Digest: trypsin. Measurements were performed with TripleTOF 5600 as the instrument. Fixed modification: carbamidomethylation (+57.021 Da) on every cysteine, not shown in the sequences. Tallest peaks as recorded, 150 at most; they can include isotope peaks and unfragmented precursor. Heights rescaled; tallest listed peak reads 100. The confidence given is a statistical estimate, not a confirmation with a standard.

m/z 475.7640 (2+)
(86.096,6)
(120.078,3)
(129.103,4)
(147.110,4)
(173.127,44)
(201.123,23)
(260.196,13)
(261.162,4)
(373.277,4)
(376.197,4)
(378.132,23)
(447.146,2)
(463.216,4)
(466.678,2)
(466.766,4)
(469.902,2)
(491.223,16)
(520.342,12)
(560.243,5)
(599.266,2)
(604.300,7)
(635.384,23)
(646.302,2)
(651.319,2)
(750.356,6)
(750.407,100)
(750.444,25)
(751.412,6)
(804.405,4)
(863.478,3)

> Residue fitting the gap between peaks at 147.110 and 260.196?
Spacing 113.086 -> leucine or isoleucine (L/I), residue mass 113.084.

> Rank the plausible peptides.
SLDDFLIK
Chance of being right: 0.99
Other contenders: none in contention

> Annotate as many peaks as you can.
86.096 → imm. L/I
120.078 → imm. F
129.103 → y1-H2O
147.110 → y1
173.127 → a2
201.123 → b2
260.196 → y2
373.277 → y3
466.766 → parent-H2O++
520.342 → y4
560.243 → b5-H2O
635.384 → y5
750.407 → y6
751.412 → y6 isotope
804.405 → b7
863.478 → y7

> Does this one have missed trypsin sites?
No missed cleavages.

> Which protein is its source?
DNA-binding protein H-NS (hns, P0ACG0), residues 129 to 136.

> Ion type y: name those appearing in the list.
y1, y2, y3, y4, y5, y6 and y7.

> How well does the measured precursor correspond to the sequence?
The calculated m/z equals 475.7633; accordingly, the error equals +1.5 ppm.